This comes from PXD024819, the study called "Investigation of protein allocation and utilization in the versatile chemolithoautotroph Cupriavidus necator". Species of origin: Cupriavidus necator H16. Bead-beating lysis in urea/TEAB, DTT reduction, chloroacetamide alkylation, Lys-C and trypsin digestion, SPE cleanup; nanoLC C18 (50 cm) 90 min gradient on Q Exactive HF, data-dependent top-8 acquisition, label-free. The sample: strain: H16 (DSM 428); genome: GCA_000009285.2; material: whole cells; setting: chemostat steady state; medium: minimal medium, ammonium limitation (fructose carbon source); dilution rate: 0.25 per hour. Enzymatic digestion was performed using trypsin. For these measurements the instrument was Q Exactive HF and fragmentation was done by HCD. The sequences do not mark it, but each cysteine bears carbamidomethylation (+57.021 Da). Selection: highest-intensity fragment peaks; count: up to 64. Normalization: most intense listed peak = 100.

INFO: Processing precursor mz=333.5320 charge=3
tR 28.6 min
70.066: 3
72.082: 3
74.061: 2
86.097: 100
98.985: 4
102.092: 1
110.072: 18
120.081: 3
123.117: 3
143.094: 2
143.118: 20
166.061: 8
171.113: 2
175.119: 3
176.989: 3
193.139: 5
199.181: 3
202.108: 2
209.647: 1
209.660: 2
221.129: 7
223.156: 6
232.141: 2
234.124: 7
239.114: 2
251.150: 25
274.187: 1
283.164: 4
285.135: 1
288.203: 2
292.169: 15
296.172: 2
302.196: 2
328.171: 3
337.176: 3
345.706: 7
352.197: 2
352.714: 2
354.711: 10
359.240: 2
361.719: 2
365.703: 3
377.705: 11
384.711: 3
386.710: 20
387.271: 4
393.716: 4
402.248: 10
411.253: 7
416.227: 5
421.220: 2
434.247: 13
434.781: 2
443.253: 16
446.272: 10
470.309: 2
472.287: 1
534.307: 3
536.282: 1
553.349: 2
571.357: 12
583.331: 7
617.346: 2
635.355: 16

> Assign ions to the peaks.
72.082 [imm V]; 74.061 [imm T]; 86.097 [imm L/I]; 110.072 [imm H]; 199.181 [a2]; 223.156 [int LH-CO]; 239.114 [int HT]; 251.150 [int LH]; 274.187 [y2]; 352.197 [int LHT]; 354.711 [y6-CH4SO++]; 377.705 [y6-H2O++]; 386.710 [y6++]; 387.271 [y3]; 411.253 [y7-CH4SO++]; 434.247 [y7-H2O++]; 443.253 [y7++]; 470.309 [y4-CH4SO]; 534.307 [y4]; 571.357 [y5-CH4SO]; 617.346 [y5-H2O]; 635.355 [y5]

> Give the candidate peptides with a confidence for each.
- LLHTM[+15.9949]LRV, 99%

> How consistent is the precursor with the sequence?
Error -0.1 ppm vs. calculated m/z 333.5320.

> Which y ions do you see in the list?
y2, y3, y4, y5, y6 and y7.